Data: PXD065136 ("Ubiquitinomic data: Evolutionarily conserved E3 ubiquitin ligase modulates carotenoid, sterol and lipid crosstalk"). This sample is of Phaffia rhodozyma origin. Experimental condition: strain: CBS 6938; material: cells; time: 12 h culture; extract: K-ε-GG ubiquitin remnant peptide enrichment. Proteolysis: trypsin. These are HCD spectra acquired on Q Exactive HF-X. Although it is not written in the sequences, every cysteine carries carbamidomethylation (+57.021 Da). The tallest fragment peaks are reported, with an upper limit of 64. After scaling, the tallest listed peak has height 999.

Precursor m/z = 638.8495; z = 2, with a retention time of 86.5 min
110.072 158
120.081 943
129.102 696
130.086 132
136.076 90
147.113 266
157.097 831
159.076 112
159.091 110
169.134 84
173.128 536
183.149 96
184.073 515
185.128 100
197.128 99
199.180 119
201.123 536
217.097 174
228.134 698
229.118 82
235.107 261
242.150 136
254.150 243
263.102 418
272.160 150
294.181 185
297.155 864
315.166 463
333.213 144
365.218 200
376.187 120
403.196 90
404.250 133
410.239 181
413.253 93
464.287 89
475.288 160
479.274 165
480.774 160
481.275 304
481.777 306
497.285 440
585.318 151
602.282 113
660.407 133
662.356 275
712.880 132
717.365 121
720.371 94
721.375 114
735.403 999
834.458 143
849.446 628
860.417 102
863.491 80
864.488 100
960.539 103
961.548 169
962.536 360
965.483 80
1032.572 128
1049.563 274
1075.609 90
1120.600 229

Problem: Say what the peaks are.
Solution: 147.11 is y1 | 333.21 is y3 | 404.25 is y4 | 475.29 is y5 | 735.40 is y7 | 849.45 is y8 | 962.54 is y9 | 1049.56 is y10 | 1120.60 is y11 | 157.10 is b1 | 228.13 is b2 | 315.17 is b3 | 130.09 is y1-17 | 297.16 is b3-18 | 410.24 is b4-18 | 129.10 is a1 | 159.08 is int. AS | 173.13 is int. SL-28 | 201.12 is int. SL | 235.11 is int. YA | 254.15 is int. ASL-18 | 272.16 is int. ASL | 403.20 is int. PYAA | 136.08 is immonium Y

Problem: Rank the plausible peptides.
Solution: [Carbamyl]-LASLNPYAASVK (high, 90%)